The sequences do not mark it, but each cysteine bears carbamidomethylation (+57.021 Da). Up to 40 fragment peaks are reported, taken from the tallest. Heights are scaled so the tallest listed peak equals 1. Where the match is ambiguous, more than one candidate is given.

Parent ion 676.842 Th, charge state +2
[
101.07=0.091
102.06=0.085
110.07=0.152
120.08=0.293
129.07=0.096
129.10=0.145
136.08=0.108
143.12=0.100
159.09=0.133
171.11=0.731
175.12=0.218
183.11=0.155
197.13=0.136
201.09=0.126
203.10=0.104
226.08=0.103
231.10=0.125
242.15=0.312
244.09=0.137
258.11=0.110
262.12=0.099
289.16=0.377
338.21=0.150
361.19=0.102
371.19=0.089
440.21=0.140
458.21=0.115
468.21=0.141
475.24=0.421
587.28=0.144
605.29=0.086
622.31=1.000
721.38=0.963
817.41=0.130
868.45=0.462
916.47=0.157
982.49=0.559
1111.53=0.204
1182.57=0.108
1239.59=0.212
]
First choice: LGAENFVFWGGR
Probability: 0.99
PTMs: none; Chemical formula: C64H89N17O16; Calculated mass: 1351.6673 Da; Intensity explained: 81%; Bonds covered: 10 of 11; Organism: Dreissena polymorpha; Neutral mass: 1351.669 Da
Marked peaks: internal-GA-CO at 101.07, Imm-E at 102.06, Imm-F at 120.08, internal-GA at 129.07, a2 at 143.12, Imm-W at 159.09, b2 at 171.11, y1 at 175.12, internal-AE at 201.09, internal-EN-H2O at 226.08, b3 at 242.15, internal-EN at 244.09, internal-GAE at 258.11, internal-NF at 262.12, y3 at 289.16, internal-NFV at 361.19, b4 at 371.19, y4-NH3 at 458.21, b5-NH3 at 468.21, y4 at 475.24, y5 at 622.31, y6 at 721.38, y7 at 868.45, y8 at 982.49, y9 at 1111.53, y10 at 1182.57, y11 at 1239.59

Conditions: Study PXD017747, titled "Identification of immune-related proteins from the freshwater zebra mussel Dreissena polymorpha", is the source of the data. The biological source of the sample is Dreissena polymorpha. Enzyme: trypsin. Which instrument? Q Exactive HF.